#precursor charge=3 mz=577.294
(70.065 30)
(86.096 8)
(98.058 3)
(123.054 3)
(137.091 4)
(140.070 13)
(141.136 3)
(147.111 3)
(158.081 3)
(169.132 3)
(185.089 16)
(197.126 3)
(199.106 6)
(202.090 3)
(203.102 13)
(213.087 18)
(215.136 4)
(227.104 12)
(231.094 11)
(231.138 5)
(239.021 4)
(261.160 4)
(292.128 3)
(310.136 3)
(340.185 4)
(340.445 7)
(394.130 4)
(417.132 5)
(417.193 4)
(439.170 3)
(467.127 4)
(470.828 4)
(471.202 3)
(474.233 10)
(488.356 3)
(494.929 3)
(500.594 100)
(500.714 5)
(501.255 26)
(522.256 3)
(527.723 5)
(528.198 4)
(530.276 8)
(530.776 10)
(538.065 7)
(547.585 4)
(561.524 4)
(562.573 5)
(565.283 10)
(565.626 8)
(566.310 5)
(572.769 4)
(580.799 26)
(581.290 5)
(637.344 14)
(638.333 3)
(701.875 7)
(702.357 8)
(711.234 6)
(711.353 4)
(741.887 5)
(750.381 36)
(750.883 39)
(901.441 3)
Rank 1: ETPELTLLEEDERR
Certainty: very likely
Monoisotopic mass: 1728.8530 Da | Explained intensity: 57% | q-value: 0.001 | Source protein: Glycosyl transferase (HFX_1581, I3R4X7) | Observed mass: 1728.860 Da | Residues whose order the peaks leave open: E1-T2, E9-R14
Peak labels:
* 417.193 = y(6)^2
* 530.276 = y(8)^2 +LL
* 580.799 = y(9)^2 +T
* 637.344 = y(10)^2 +L
* 701.875 = y(11)^2 +E
* 750.381 = y(12)^2 +P
* 500.594 = y(12)^3
* 231.094 = b(2) +ET
* 741.887 = y(12)-17^2
* 213.087 = b(2)-18
* 310.136 = b(3)-18
* 203.102 = a(2)
* 340.185 = int. PEL
* 70.065 = immonium P
* 86.096 = immonium L/I
* 530.776 = y(8)^2+i
* 750.883 = y(12)^2+i

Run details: Sample species: Haloferax mediterranei ATCC 33500. Recorded for this sample: strain: R-4 (ATCC 33500); material: membrane fraction (detergent micelles); genotype: wild type; treatment: anaerobic with 50 mM nitrate (denitrifying); time: 6 days anaerobic incubation; medium: 20% salt water with 0.5% yeast extract; extract: Triton X-100 solubilised membrane proteins; method: reversed-phase peptide LC, positive ESI QTOF, Auto MS/MS. The proteins had been digested by trypsin. The fragments were produced by CID.